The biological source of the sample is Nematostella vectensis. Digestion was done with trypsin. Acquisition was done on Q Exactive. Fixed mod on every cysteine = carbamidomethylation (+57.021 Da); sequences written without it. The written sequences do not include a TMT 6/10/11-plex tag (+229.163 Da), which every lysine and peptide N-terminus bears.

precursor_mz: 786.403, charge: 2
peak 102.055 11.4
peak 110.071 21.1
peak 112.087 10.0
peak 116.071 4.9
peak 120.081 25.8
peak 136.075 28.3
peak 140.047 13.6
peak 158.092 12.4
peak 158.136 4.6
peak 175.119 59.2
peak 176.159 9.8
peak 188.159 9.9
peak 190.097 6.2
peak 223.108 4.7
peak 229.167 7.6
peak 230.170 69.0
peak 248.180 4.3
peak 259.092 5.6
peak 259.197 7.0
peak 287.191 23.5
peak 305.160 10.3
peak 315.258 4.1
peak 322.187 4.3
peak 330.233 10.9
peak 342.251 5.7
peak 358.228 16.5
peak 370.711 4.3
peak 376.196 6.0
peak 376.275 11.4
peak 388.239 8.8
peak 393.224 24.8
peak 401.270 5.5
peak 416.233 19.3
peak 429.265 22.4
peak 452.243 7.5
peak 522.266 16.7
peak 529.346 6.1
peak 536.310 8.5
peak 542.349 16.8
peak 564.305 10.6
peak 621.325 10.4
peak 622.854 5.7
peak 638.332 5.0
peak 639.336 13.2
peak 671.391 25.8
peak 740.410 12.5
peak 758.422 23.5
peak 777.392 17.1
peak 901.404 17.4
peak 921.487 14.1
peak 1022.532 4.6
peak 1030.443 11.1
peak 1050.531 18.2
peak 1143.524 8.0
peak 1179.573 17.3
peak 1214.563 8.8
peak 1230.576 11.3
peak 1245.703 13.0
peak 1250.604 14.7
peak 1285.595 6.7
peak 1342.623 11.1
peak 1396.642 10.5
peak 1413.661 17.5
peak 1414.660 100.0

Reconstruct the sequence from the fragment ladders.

Precursor m/z 786.403, charge 2+, neutral mass 1570.791 Da.

y ladder, read from the C-terminal end, beginning with water plus a proton (19.018):
y1 175.119: +156.101 = R
y2 322.187: +147.068 = F
y3 393.224: +71.037 = A
y4 522.266: +129.042 = E
y 901.404: +379.138 = a gap of unknown composition
y 1030.443: +129.039 = E
y 1143.524: +113.081 = L/I
y 1214.563: +71.039 = A
y 1285.595: +71.032 = A
What remains between the final y ion and the whole peptide (MH+)? 286.20 = G with the terminal +229.16

Series: b; read from: N-terminus; start: a proton (1.007):
b1 287.191: +286.184 = G with the terminal +229.16
b2 358.228: +71.037 = A
b3 429.265: +71.037 = A
b4 542.349: +113.084 = L/I
b5 671.391: +129.042 = E
b6 758.422: +87.031 = S
b7 921.487: +163.065 = Y
b8 1050.531: +129.044 = E
b9 1179.573: +129.042 = E
b10 1250.604: +71.031 = A
From the last b ion up to MH+ less water: 303.18 = a gap (could be F + R, in either order)

This spectrum was matched to GAALESYEEAFR, which has a computed mass of 1570.783 Da. The steps do not tell L from I, so the letters chosen there are not shown by the ladders.

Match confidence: secure, 99%
Identified fragments: 230.170: tag ion; 175.119: y(1); 136.075: imm. Y; 671.391: b(5); 120.081: imm. F; 393.224: y(3); 287.191: b(1); 758.422: b(6); 429.265: b(3); 1050.531: b(8); 901.404: y(7); 1179.573: b(9); 777.392: precursor-H2O(2+); 542.349: b(4); 522.266: y(4); 358.228: b(2); 1250.604: b(10); 921.487: b(7); 740.410: b(6)-H2O; 158.092: y(1)-NH3; 102.055: imm. E; 1030.443: y(8); 330.233: a(2); 305.160: y(2)-NH3; 112.087: imm. R-NH3; 1214.563: y(10); 1143.524: y(9); 259.197: a(1); 1285.595: y(11); 376.196: y(3)-NH3; 259.092: int EE; 401.270: a(3); 1022.532: a(8); 322.187: y(2)